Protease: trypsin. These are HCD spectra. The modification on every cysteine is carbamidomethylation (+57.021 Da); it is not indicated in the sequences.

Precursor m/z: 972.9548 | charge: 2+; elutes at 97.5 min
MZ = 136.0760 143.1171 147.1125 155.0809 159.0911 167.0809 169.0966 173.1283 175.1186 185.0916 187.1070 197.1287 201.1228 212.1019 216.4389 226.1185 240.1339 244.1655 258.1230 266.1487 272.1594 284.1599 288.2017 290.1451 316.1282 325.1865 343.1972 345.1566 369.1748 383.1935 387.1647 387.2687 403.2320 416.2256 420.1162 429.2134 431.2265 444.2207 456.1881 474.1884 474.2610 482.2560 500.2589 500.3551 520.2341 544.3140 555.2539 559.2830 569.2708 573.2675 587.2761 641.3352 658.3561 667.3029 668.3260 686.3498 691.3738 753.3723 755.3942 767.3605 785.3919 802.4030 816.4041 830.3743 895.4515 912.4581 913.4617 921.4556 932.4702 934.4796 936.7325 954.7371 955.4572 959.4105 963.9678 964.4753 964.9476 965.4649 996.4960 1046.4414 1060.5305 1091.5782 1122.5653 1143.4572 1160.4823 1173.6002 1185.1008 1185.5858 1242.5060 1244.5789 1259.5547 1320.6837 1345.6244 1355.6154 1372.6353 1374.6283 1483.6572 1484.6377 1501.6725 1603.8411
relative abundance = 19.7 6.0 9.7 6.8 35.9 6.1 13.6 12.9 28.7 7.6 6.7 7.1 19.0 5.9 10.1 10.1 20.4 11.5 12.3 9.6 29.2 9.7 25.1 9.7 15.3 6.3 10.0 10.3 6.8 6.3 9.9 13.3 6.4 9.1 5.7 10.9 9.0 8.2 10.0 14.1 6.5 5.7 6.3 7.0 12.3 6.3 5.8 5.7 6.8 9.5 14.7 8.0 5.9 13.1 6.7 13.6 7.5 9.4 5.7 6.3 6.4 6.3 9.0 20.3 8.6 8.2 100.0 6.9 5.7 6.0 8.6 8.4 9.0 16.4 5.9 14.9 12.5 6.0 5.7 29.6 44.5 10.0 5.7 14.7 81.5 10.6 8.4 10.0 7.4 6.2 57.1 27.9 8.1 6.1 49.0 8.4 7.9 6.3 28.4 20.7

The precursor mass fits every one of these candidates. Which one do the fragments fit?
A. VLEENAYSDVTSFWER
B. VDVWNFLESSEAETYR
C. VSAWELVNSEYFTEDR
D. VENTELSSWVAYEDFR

VSAWELVNSEYFTEDR, candidate C. The counts of b and y ions that match are 1 for A, 2 for B, 15 for C and 4 for D.

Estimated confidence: 0.99
Peak labels: 136.0760 is Imm-Y, 159.0911 is Imm-W, 169.0966 is b2-H2O, 175.1186 is y1, 187.1070 is b2, 240.1339 is b3-H2O, 290.1451 is y2, 345.1566 is int SAW, 387.1647 is int AWE, 416.2256 is a4, 429.2134 is int WEL, 444.2207 is b4, 520.2341 is y4, 555.2539 is b5-H2O, 573.2675 is b5, 658.3561 is a6, 667.3029 is y5, 686.3498 is b6, 830.3743 is y6, 959.4105 is y7, 1046.4414 is y8, 1143.4572 is y9-NH3, 1160.4823 is y9, 1259.5547 is y10, 1355.6154 is y11-NH3, 1372.6353 is y11, 1483.6572 is y12-H2O, 1484.6377 is y12-NH3, 1501.6725 is y12